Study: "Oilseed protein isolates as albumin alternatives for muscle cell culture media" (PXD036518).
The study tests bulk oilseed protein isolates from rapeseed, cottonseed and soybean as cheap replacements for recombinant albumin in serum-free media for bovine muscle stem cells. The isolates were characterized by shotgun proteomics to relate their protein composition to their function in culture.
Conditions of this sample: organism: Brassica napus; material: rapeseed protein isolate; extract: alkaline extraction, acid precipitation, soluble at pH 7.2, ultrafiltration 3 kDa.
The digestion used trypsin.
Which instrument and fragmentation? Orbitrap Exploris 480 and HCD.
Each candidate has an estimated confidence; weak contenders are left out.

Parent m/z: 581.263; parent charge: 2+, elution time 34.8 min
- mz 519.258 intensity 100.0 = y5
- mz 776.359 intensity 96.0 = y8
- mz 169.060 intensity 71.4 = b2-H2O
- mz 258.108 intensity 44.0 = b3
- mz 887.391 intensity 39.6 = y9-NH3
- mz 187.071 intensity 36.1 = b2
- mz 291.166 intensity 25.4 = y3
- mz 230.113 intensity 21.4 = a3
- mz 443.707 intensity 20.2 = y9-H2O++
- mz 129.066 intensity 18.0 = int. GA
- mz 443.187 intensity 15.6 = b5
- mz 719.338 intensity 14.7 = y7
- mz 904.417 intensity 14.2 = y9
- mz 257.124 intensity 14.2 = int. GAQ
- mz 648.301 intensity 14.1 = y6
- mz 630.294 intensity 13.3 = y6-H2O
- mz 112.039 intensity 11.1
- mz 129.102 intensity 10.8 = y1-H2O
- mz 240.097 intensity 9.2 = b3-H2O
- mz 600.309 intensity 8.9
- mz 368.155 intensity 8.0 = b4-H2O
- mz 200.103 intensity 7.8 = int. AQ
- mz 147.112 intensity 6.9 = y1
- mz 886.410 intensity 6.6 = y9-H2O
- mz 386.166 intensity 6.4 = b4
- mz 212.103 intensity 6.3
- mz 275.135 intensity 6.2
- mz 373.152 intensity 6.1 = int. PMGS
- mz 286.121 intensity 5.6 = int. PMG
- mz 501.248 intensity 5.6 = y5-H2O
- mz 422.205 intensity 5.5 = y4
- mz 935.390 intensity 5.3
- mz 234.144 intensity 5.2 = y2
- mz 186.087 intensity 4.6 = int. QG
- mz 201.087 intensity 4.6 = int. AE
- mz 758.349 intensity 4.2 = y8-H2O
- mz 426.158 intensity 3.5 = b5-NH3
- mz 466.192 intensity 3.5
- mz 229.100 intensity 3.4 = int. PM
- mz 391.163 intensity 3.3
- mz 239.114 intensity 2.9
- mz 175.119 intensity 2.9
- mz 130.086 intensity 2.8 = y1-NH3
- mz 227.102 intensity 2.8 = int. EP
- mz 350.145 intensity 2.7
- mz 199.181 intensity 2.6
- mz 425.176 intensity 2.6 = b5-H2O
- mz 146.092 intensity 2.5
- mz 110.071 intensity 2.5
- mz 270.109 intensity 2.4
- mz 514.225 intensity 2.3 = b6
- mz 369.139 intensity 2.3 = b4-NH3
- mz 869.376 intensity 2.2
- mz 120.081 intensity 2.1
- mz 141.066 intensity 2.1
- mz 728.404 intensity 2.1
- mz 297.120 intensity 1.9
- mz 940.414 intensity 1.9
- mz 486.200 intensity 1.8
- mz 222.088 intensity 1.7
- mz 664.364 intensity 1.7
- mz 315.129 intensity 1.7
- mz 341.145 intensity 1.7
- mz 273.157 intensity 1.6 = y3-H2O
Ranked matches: {"(+42.01)-SGAQGAEPMGSK": "firm, 99%"}
Molecular formula: C46H76N14O19S
Monoisotopic mass: 1160.5132 Da
Matched intensity: 89%
Bonds covered: 10 of 11
Observed mass: 1160.511 Da
Order not fixed by the main ion series: S1-G2